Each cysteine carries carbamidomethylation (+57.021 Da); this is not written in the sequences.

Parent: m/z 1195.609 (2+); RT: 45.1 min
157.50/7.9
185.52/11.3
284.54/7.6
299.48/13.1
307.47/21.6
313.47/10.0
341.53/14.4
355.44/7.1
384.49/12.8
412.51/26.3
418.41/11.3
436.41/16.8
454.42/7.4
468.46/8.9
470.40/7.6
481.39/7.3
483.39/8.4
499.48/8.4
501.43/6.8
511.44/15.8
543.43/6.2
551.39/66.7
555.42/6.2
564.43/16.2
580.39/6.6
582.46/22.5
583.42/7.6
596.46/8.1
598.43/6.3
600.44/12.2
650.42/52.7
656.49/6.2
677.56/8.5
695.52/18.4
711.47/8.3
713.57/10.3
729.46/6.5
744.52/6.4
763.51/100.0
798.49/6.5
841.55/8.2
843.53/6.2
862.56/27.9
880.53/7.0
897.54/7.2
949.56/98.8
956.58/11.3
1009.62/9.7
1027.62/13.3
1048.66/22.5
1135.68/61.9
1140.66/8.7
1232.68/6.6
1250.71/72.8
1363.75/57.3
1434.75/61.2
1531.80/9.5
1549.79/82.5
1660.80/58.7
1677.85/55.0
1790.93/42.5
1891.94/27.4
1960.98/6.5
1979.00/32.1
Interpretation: AIVGASTLQDALDSVSVLVDECK
How sure: 99%
Calculated mass: 2389.2047 Da; Intensity explained: 86%; Bond coverage: 20 of 22; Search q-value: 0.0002; Observed mass: 2389.203 Da; Order taken from the database: A1-I2, C22-K23
Marked peaks: b2 = 185.52; b3 = 284.54; y2 = 307.47; a4 = 313.47; b4 = 341.53; a5 = 384.49; b5 = 412.51; y3-H2O = 418.41; y3 = 436.41; b6-H2O = 481.39; b6 = 499.48; y4 = 551.39; b7-H2O = 582.46; b7-H2O 13C = 583.42; b7 = 600.44; y5 = 650.42; b8-H2O = 695.52; b8 = 713.57; y6 = 763.51; b9 = 841.55; y7 = 862.56; y8 = 949.56; b10 = 956.58; b11-H2O = 1009.62; b11 = 1027.62; y9 = 1048.66; y10 = 1135.68; b12 = 1140.66; y11-H2O = 1232.68; y11 = 1250.71; y12 = 1363.75; y13 = 1434.75; y14-H2O = 1531.80; y14 = 1549.79; y15-NH3 = 1660.80; y15 = 1677.85; y16 = 1790.93; y17 = 1891.94; y18-H2O = 1960.98; y18 = 1979.00

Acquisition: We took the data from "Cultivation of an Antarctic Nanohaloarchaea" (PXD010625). The digesting enzyme was trypsin. Instrument used: Orbitrap Fusion Lumos. Fragment masses are of low resolution, good to about 0.5 m/z.